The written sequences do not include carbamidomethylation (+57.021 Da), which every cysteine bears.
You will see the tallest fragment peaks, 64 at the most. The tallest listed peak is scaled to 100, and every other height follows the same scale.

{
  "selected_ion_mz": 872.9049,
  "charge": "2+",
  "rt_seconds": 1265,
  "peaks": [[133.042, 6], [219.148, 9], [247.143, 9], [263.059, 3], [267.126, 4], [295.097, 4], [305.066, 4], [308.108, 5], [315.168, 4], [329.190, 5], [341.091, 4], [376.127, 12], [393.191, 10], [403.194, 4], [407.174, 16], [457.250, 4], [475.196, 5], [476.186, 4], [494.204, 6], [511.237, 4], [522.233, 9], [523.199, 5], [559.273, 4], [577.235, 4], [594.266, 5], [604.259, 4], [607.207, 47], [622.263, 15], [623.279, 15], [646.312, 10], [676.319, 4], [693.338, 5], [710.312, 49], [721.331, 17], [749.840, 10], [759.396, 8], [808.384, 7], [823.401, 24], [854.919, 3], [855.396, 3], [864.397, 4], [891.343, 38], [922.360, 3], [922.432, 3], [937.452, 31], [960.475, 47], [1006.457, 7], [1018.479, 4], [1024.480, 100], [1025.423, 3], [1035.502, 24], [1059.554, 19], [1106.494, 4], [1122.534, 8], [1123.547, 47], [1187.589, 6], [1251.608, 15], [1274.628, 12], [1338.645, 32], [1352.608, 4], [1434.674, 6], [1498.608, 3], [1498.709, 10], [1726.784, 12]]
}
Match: VFCSQVSNLSTEM(+15.99)AR (near certain, 99%)
Molecular formula: C71H117N21O26S2 | Calculated monoisotopic mass: 1743.7920 Da | Share of listed intensity explained: 74% | Cleavages seen: 11 of 14 | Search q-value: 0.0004 | Order not shown by the fragments: V1-F2, M13-R15
Labelled peaks:
- 133.042: Imm-C(cam)
- 219.148: a(2)
- 247.143: b(2)
- 308.108: int. FC
- 315.168: int. SQV
- 329.190: y(3)-CH4SO
- 376.127: int. CSQ
- 393.191: y(3)
- 403.194: y(7)-H2O++
- 407.174: b(3)
- 475.196: int. CSQV
- 494.204: b(4)
- 522.233: y(4)
- 523.199: int. FCSQ
- 604.259: b(5)-H2O
- 622.263: b(5)
- 623.279: y(5)
- 646.312: y(6)-CH4SO
- 693.338: a(6)
- 710.312: y(6)
- 721.331: b(6)
- 749.840: y(13)++
- 759.396: y(7)-CH4SO
- 823.401: y(7)
- 864.397: precursor-NH3++
- 937.452: y(8)
- 960.475: y(9)-CH4SO
- 1006.457: y(9)-H2O
- 1018.479: b(9)-NH3
- 1024.480: y(9)
- 1035.502: b(9)
- 1106.494: y(10)-NH3
- 1122.534: b(10)
- 1123.547: y(10)
- 1251.608: y(11)
- 1274.628: y(12)-CH4SO
- 1338.645: y(12)
- 1352.608: b(12)

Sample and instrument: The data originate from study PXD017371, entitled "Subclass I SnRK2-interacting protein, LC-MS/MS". Source organism: Arabidopsis thaliana. Experimental condition: material: seedlings, GFP immunoprecipitate; extract: anti-GFP co-immunoprecipitation. Digestion protease: trypsin. Spectra from TripleTOF 5600.